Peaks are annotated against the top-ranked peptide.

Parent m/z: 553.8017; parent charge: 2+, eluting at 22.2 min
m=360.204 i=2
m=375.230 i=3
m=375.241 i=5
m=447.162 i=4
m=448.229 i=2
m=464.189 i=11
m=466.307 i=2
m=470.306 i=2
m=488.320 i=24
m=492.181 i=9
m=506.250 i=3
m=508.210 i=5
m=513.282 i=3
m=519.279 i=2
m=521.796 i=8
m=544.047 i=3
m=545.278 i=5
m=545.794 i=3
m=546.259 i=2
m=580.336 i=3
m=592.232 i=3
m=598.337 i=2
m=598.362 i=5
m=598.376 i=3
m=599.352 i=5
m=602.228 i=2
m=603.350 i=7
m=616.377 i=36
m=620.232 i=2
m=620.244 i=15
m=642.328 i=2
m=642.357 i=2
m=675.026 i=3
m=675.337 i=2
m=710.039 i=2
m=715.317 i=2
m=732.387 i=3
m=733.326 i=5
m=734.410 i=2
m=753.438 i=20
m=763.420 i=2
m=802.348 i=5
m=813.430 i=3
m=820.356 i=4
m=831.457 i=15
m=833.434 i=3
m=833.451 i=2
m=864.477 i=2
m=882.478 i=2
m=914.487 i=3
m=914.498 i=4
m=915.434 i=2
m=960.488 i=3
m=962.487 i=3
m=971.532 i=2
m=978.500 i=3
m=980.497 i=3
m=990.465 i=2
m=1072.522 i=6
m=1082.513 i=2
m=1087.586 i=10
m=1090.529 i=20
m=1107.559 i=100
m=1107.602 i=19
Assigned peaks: 603.35 y5, 732.39 y6, 831.46 y7, 978.50 y8, 914.50 y8-CH4SO, 960.49 y8-H2O, 915.43 b8-NH3, 521.80 precursor-CH4SO 2+, 545.28 precursor-NH3 2+
Interpretation: KM[Oxidation]VESLVER
Confidence: strong, 90%
Mods: oxidation on M2 | Monoisotopic mass: 1105.5801 Da | Cleavages seen: 4 of 8 | Precursor neutral mass: 1105.589 Da | Order not fixed by the main ion series: S5-R9

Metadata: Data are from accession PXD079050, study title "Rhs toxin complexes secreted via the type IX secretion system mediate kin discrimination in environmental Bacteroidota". Taxon: Chryseobacterium nematophagum. Sample conditions: material: culture supernatant (secreted proteins); time: overnight culture; extract: TCA precipitation. The peptides come from proteins digested with trypsin. Acquisition instrument: timsTOF HT.